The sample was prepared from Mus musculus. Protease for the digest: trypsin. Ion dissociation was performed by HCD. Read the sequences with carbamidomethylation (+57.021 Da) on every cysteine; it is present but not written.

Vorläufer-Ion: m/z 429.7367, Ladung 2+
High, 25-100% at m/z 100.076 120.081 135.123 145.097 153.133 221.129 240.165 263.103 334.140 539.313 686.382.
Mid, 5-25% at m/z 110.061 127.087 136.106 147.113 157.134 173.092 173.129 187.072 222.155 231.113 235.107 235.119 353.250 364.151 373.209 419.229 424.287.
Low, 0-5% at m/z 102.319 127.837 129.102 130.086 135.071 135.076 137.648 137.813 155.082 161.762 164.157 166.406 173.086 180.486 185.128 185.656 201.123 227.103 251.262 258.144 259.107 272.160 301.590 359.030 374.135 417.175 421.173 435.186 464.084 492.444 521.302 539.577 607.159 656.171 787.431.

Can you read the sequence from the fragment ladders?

For the precursor at m/z 429.7367 in charge state 2+, the neutral mass is 857.459 Da.

From a start of water plus a proton (19.018), the y ions read from the C-terminal end:
y1 153.133: +134.115 = K(+6.02)
y2 240.165: +87.032 = S
y3 353.250: +113.085 = L/I
y4 424.287: +71.037 = A
y5 539.313: +115.026 = D
y6 686.382: +147.069 = F
y7 787.431: +101.049 = T
The gap from the last y ion to the whole peptide (MH+) is 71.04, which corresponds to A

The b-ion series, read from the N-terminus, with a start of 1.007 (one proton):
b2 173.092: +172.085 = a gap that fits A + T (order open)
b4 435.186: +262.094 = a gap that fits D + F, or M + M (order open)

Match: ATFDAISK(+6.02), calculated mass 857.459 Da. Telling L from I takes more than these masses.

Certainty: confident
Peaks accounted for:
immonium F 120.081
y2 240.165
a2 145.097
FDA internal 334.140
FD internal 263.103
y6 686.382
y5 539.313
y1 153.133
y1-H2O 135.123
b2 173.092
y4 424.287
y1-NH3 136.106
y3 353.250
y2-H2O 222.155
AI-CO internal 157.134
TFD internal 364.151
IS-CO internal 173.129
DA internal 187.072
FD-CO internal 235.107
b2-H2O 155.082
y7 787.431
AIS internal 272.160
IS internal 201.123
b4 435.186
y5-H2O 521.302
b4-H2O 417.175
AI internal 185.128